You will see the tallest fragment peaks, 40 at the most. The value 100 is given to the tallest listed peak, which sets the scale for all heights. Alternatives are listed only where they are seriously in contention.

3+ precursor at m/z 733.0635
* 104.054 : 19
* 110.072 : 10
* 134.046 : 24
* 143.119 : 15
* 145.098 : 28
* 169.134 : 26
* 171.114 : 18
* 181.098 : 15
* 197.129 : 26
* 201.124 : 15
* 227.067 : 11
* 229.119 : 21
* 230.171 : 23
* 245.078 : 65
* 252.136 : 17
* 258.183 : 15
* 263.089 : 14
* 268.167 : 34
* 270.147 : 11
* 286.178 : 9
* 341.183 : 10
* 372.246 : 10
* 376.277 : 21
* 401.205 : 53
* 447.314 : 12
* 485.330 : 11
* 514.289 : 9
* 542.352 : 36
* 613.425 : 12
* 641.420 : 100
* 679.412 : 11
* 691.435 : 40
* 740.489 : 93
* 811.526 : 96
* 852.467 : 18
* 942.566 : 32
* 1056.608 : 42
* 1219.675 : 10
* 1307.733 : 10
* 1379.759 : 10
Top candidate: [TMT6plex]-AALGVVAMNPTAAATPVAVED
Est. probability: 99%
Modified residues: a TMT 6/10/11-plex tag on the N-terminus | Formula: C93[13C]4H162N23[15N]O31S | Explained intensity: 75% | Cleavages seen: 10 of 20 | Protein match: Protein RecA (recA, Q0KE78) | Location: 334-354 | Neutral mass: 2196.169 Da
Fragment annotation: imm M at 104.054, y1 at 134.046, int. LG-CO at 143.119, int. PV-CO at 169.134, int. LG at 171.114, int. PV at 197.129, int. VE-CO at 201.124, int. VE at 229.119, tag ion at 230.171, y2-H2O at 245.078, int. PTA-H2O at 252.136, y2 at 263.089, int. PVA at 268.167, int. PTA at 270.147, int. PTAA at 341.183, b2 at 372.246, b3 at 485.330, b4 at 542.352, a5 at 613.425, b5 at 641.420, b6 at 740.489, b7 at 811.526, b8 at 942.566, b9 at 1056.608, b12-H2O at 1307.733, b13-NH3 at 1379.759

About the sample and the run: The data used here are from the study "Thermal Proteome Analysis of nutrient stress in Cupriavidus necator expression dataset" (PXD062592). The sample analysed here came from Cupriavidus necator H16. Experimental condition: strain: H16; material: cells. Enzyme: trypsin. Instrument for these spectra: Q Exactive. Charge deconvolution was applied to those fragments whose charge was readable.